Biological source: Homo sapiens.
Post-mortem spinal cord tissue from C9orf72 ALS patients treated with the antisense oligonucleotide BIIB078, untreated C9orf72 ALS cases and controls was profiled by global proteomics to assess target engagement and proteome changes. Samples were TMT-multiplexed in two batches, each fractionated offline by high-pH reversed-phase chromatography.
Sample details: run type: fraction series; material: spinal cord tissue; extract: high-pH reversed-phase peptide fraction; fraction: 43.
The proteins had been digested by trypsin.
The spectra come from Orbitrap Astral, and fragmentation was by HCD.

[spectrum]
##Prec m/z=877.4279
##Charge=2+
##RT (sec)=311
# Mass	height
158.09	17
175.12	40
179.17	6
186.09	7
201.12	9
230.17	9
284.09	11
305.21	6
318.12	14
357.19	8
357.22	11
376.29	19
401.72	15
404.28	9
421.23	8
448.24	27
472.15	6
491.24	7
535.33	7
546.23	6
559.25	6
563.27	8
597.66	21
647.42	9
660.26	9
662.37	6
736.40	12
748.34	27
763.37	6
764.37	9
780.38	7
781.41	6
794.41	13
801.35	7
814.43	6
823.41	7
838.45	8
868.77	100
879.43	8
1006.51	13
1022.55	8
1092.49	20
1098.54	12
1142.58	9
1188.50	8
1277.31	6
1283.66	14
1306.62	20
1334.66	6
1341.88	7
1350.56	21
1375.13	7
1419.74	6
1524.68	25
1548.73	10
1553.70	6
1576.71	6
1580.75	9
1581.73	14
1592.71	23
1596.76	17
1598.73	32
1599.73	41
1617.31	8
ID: (tmtpro)-VEEC(cam)ALGQDLC(cam)R
Estimated confidence: 0.99
Error: -2.7 ppm | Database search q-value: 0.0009 | Species: Homo sapiens | Measured neutral mass: 1752.841 Da
Interpreted peaks: [(175.12, "y1"), (448.24, "y3"), (748.34, "y6"), (1092.49, "y9"), (1350.56, "y11"), (404.28, "b1"), (662.37, "b3"), (1006.51, "b6"), (1306.62, "b9"), (158.09, "y1-17"), (318.12, "y2-17"), (546.23, "y4-17"), (376.29, "a1"), (305.21, "cleaved tag")]